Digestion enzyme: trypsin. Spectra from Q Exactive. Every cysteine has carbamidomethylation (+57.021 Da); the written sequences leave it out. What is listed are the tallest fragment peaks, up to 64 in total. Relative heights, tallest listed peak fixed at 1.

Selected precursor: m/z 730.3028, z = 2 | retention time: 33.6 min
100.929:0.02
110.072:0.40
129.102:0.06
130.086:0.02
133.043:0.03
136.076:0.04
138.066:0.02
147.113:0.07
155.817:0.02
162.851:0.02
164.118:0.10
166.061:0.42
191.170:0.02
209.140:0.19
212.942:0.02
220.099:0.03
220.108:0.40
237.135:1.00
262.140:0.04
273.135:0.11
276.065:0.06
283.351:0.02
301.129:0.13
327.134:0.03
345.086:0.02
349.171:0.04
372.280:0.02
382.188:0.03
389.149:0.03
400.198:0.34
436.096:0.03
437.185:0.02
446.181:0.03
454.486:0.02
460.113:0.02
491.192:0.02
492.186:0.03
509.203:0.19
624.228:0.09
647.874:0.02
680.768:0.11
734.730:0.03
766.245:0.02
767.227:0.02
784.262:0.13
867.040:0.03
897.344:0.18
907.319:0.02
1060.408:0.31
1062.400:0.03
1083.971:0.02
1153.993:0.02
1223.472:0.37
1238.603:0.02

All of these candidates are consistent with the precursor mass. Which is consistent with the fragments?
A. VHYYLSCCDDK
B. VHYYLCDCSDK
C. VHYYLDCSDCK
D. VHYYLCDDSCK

(B)

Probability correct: 0.99
Explained peaks: {"237.135": "b2", "110.072": "immonium H", "1223.472": "y9", "400.198": "b3", "1060.408": "y8", "209.140": "a2", "509.203": "y4", "897.344": "y7", "301.129": "int. HY", "784.262": "y6", "273.135": "int. HY-CO", "680.768": "y10++", "624.228": "y5", "147.113": "y1", "129.102": "y1-H2O", "276.065": "int. CD", "349.171": "y3", "136.076": "immonium Y", "262.140": "y2", "382.188": "b3-H2O", "389.149": "int. LCD", "436.096": "int. CDC", "133.043": "immonium C(cam)", "327.134": "int. YY", "130.086": "y1-NH3", "766.245": "y6-H2O", "767.227": "y6-NH3", "491.192": "y4-H2O", "437.185": "int. YLC"}